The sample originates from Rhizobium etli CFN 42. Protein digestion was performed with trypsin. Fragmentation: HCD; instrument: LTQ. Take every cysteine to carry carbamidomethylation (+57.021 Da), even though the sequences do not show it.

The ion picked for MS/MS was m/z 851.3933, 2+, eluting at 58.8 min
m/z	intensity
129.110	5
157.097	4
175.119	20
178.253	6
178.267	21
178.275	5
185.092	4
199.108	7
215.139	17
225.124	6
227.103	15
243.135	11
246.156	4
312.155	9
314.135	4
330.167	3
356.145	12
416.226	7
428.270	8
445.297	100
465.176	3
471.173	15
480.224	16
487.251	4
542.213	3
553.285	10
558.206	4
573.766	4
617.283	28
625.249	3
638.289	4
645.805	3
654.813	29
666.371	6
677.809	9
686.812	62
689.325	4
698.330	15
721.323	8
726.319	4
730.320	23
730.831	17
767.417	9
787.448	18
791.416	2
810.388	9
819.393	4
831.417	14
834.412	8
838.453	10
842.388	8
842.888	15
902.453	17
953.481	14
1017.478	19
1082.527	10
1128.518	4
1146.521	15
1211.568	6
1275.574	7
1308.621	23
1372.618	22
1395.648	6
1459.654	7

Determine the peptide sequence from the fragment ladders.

The neutral mass is 1700.772 Da for the 2+ precursor at m/z 851.3933.

y ladder, read from the C-terminal end, beginning with water plus a proton (19.018):
y1 175.119: +156.101 = R
y2 246.156: +71.037 = A
y4 480.224: +234.068 = a gap that could be M(+15.99) + S
y5 617.283: +137.059 = H
y7 831.417: +214.134 = a gap that could be L/I + T
y8 902.453: +71.036 = A
y9 1017.478: +115.025 = D
y10 1146.521: +129.043 = E
y11 1275.574: +129.053 = E
y12 1372.618: +97.044 = P
y13 1459.654: +87.036 = S
Mass difference, last y ion to MH+: 242.13 = a gap that could be E + L/I, or K + N

With a proton (1.007) as the starting point, the b ladder from the N-terminus reads:
b2 243.135: +242.128 = a gap that could be E + L/I, or K + N
b3 330.167: +87.032 = S

These singly charged ions give only part of the sequence: <242.128>SPEEDA<214.134>H<234.068>AR.

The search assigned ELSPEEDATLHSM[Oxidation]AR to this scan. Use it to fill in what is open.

242.128 Da is EL, whose residues add up to 242.127.
214.134 Da is TL, whose residues add up to 214.132.
234.068 Da is SM[Oxidation], whose residues add up to 234.067.
Total: 1700.768 Da calculated, 1700.772 Da from the precursor.

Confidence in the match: 0.99
Marked peaks: y1 +R at 175.12, y2 +A at 246.16, y4 +SM[Oxidation] at 480.22, y5 +H at 617.28, y7 +TL at 831.42, y8 +A at 902.45, y9 +D at 1017.48, y10 +E at 1146.52, y10++ at 573.77, y11 +E at 1275.57, y11++ at 638.29, y12 +P at 1372.62, y12++ at 686.81, y13 +S at 1459.65, b2 +EL at 243.14, b3 +S at 330.17, y4-CH4SO at 416.23, y5-CH4SO at 553.29, y6-CH4SO at 666.37, y7-CH4SO at 767.42, y8-CH4SO at 838.45, y9-CH4SO at 953.48, y10-CH4SO at 1082.53, y10-H2O at 1128.52, y11-CH4SO at 1211.57, y12-CH4SO at 1308.62, y12-CH4SO++ at 654.81, y12-H2O++ at 677.81, y13-CH4SO at 1395.65, y13-H2O++ at 721.32, b2-H2O at 225.12, b3-H2O at 312.16, a2 at 215.14, parent-CH4SO++ at 819.39, parent-H2O++ at 842.39, SP-CO internal at 157.10, SP internal at 185.09, PE-CO internal at 199.11, PE internal at 227.10, SPE internal at 314.14, PEE internal at 356.15, PEED internal at 471.17, PEEDA internal at 542.21, parent-H2O++ isotope at 842.89